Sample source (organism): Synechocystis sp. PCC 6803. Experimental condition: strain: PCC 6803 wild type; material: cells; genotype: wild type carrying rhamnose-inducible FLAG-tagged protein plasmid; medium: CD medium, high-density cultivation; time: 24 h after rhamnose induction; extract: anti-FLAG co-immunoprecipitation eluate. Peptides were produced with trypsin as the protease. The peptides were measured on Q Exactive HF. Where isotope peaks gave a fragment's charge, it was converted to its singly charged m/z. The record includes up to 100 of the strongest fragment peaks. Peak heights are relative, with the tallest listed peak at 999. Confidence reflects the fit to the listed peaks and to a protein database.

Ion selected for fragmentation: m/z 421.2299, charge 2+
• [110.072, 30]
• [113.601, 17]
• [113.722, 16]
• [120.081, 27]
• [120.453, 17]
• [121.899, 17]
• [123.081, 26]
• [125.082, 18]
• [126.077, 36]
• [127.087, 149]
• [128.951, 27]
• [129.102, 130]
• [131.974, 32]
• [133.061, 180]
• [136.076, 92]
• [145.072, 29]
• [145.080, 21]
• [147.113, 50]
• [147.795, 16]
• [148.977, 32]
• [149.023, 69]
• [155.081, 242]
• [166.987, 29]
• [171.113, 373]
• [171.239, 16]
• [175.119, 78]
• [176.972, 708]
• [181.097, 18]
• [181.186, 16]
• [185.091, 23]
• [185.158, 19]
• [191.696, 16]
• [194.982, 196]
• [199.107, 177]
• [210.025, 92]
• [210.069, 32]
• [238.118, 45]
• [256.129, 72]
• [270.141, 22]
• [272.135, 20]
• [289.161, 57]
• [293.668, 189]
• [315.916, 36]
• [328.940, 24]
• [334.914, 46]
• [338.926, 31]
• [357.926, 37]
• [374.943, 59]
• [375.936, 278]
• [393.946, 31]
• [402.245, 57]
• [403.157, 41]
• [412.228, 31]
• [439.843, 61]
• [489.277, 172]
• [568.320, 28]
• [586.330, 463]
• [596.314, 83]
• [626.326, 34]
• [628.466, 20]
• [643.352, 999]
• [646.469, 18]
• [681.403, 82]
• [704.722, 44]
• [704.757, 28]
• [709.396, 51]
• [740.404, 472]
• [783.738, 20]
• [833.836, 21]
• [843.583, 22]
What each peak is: 643.352 y6, 740.404 y7, 586.330 y5, 171.113 a2, 155.081 internal PG, 293.668 y5++, 199.107 b2, 489.277 y4, 127.087 internal PG-CO, 175.119 y1, 256.129 b3, 402.245 y3, 289.161 y2, 238.118 b3-H2O, 626.326 y6-NH3, 412.228 p-H2O++, 568.320 y5-H2O, 185.091 internal PS, 272.135 y2-NH3, 181.097 b2-H2O
Call: TPGPSLNR
How sure: 0.99
Alternative assignments: none
Modified residues: none
Theoretical neutral mass: 840.4454 Da
Precursor mass error: -0.1 ppm
Matched intensity: 55%
Bond coverage: 7 of 7
Protein: Sll1873 protein (sll1873, P74135)
Observed mass: 840.445 Da